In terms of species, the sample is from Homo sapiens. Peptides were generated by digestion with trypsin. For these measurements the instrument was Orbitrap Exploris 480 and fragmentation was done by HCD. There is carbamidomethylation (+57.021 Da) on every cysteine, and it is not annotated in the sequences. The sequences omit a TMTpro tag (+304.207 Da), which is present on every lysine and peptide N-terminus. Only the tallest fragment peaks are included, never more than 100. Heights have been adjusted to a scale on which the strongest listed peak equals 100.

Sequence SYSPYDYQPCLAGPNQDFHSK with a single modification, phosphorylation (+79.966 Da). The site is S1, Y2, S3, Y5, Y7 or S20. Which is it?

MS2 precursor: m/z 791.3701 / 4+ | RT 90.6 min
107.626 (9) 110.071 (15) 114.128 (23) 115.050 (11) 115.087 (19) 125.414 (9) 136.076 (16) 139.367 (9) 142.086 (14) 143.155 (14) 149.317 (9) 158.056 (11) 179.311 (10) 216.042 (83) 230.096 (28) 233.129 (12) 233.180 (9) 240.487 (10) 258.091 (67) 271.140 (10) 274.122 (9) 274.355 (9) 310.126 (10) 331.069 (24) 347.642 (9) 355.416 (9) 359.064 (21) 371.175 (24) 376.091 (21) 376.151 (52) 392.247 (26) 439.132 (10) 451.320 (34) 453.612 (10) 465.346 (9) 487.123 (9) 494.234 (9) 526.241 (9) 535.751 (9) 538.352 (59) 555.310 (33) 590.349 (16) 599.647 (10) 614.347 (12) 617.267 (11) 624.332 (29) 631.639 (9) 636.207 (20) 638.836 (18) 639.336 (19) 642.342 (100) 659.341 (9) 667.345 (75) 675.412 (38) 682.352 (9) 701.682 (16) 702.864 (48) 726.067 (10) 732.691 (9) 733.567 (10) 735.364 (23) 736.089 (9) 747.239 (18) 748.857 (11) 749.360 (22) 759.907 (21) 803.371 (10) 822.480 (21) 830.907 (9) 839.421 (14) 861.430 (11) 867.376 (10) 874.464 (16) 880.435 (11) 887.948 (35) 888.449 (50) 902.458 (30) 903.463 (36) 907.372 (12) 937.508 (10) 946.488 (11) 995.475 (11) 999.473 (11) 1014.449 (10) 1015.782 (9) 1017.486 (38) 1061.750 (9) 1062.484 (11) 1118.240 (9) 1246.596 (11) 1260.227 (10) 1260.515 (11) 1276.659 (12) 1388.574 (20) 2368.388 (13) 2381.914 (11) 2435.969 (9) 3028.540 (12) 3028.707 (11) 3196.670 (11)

Y7 carries the modification: SYSPYDY[Phospho]QPCLAGPNQDFHSK. It is Y7, and not Y5, that fits b5 at 902.458 and b6 at 1017.486. A fit to b3 at 642.342, b5 at 902.458 and b6 at 1017.486 is obtained with Y7 and not with S3. Ion evidence (b2 at 555.310, b3 at 642.342 and b6 at 1017.486) fits Y7, not Y2.

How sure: almost certain
Peak assignments:
  110.071 Imm-H
  136.076 Imm-Y
  216.042 Imm-Y(ph)
  371.175 internal PCL
  376.151 internal PYD
  392.247 b1
  451.320 y1
  487.123 internal DY[Phospho]Q
  538.352 y2
  555.310 b2
  614.347 a3
  624.332 b3-H2O
  638.836 y8++
  639.336 y8++ iso1
  642.342 b3
  667.345 y9++
  675.412 y3
  702.864 y10++
  747.239 internal PYDY[Phospho]Q
  822.480 y4
  830.907 y12-NH3++
  839.421 y12++
  874.464 a5
  887.948 y13++
  888.449 y13++ iso1
  902.458 b5
  937.508 y5
  999.473 b6-H2O
  1017.486 b6
  1260.515 b7
  1276.659 y8
  1388.574 b8